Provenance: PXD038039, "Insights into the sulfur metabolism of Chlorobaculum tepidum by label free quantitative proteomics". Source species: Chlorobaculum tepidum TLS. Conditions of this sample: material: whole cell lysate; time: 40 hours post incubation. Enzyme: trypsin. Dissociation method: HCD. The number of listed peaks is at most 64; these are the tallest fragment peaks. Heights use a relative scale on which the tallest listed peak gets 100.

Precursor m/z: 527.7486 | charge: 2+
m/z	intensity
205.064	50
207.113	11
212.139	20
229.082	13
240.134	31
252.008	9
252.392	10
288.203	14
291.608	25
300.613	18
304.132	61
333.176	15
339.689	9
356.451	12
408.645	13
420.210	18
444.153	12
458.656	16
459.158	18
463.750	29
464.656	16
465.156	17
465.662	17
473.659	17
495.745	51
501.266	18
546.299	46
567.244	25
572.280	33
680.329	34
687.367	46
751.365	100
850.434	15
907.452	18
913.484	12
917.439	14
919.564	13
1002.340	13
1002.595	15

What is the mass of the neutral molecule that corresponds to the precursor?
Result 1053.483 Da; calc: (m/z − 1.00728) × 2.

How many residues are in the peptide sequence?
It contains 10 residues.

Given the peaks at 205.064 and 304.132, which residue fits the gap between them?
That is a gap of 99.068, so it matches valine (V) (residue mass 99.068).

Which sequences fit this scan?
M[Oxidation]GVALM[Oxidation]SGEK (prob. 99%)

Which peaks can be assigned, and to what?
751.365 (y7); 304.132 (b3); 205.064 (b2); 687.367 (y7-CH4SO); 680.329 (y6); 240.134 (b3-CH4SO); 567.244 (y5); 907.452 (y9); 420.210 (y4); 333.176 (y3); 850.434 (y8)

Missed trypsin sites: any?
No missed sites.

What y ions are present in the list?
y3, y4, y5, y6, y7, y8 and y9.